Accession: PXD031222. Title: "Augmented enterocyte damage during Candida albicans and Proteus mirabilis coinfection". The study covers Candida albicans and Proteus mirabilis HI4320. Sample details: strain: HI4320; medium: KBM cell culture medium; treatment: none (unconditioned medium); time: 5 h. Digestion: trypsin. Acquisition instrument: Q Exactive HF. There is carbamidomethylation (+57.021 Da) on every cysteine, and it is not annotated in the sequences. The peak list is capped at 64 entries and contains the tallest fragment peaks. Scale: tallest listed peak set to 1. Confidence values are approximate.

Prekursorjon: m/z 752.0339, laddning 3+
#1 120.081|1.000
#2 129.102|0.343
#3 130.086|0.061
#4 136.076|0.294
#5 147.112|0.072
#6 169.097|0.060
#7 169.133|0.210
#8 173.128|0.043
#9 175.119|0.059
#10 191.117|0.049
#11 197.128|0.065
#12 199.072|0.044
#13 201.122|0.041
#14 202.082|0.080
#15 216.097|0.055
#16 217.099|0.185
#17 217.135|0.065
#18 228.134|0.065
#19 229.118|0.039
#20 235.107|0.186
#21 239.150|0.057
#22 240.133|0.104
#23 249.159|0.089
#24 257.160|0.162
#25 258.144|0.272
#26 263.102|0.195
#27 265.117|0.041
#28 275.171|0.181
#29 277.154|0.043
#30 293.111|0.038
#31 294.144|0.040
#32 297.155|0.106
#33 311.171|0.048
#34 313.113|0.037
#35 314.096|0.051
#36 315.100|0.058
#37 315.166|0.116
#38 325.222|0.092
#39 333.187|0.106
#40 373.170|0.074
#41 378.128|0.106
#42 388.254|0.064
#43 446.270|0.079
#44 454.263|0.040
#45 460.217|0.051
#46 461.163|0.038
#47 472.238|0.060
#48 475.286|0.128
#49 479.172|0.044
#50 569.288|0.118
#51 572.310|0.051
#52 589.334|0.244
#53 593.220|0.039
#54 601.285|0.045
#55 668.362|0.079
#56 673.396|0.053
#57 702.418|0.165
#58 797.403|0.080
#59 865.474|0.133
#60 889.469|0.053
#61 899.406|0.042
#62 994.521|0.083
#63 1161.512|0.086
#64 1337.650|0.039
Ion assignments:
* 147.112 = y1 +K
* 275.171 = y2 +Q
* 388.254 = y3 +I
* 475.286 = y4 +S
* 589.334 = y5 +N
* 702.418 = y6 +I
* 865.474 = y7 +Y
* 994.521 = y8 +E
* 1337.650 = y11 +EDV
* 263.102 = b2 +FD
* 378.128 = b3 +D
* 479.172 = b4 +T
* 593.220 = b5 +N
* 1161.512 = b10
* 129.102 = y1-H2O
* 130.086 = y1-NH3
* 257.160 = y2-H2O
* 258.144 = y2-NH3
* 572.310 = y5-NH3
* 461.163 = b4-H2O
* 235.107 = a2
* 169.133 = internal PV-CO
* 173.128 = internal SI-CO
* 197.128 = internal PV
* 201.122 = internal SI
* 202.082 = internal NS
* 216.097 = internal TN
* 228.134 = internal IN
* 229.118 = internal VE
* 249.159 = internal YI-CO
* 265.117 = internal EY-CO
* 277.154 = internal YI
* 293.111 = internal EY
* 297.155 = internal INS-H2O
* 311.171 = internal NPV
* 315.166 = internal INS
* 325.222 = internal PVK
* 373.170 = internal KED
* 454.263 = internal PVKE
* 472.238 = internal VKED
* 569.288 = internal PVKED
* 668.362 = internal PVKEDV
* 120.081 = Imm-F
* 136.076 = Imm-Y
Putative peptide: FDDTNPVKEDVEYINSIQK, probability 99%
Mods: none
Elemental formula: C99H152N24O36
Theoretical neutral mass: 2253.0801 Da
Explained intensity: 81%
Bond coverage: 14 of 18
Organism: Proteus mirabilis
Neutral mass: 2253.080 Da
Likely co-fragmented peptide: FDSNACVLLNNNSEQVIGTR/3 at m/z 751.03, with y1 175.119, y3 333.187, y4 446.270, y6 673.396, y8 889.469